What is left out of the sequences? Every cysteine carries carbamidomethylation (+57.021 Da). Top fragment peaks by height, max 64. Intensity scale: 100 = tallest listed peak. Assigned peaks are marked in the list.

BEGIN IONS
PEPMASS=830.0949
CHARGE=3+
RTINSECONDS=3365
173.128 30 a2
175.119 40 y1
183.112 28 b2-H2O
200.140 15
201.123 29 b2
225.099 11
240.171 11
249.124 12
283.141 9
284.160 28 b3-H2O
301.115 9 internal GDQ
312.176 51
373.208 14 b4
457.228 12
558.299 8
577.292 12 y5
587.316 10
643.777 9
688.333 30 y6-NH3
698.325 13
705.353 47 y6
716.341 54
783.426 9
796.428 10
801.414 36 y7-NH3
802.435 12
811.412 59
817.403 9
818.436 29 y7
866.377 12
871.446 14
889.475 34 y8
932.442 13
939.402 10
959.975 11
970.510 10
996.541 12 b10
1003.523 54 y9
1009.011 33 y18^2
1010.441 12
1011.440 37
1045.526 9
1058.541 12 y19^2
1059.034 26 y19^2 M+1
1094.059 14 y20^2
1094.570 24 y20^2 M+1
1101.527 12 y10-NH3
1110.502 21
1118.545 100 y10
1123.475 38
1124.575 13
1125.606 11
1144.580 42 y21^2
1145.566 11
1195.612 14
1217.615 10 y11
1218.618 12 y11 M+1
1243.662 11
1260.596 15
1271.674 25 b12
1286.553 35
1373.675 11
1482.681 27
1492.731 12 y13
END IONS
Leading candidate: VTTAVVRPGDQFVN(+0.98)NAIQTATER
Confidence in the match: strong, 95%
Modified residues: deamidation on N14; Error: -3.6 ppm; Explained intensity: 54%; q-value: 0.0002; Protein match: Peroxidasin (DPMN_039541, A0A9D4CW58); Location: 156-178; Observed mass: 2487.263 Da

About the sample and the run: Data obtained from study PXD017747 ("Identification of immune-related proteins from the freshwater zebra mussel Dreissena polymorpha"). The specimen is from Dreissena polymorpha. Protease used: trypsin. Acquisition instrument: Q Exactive HF.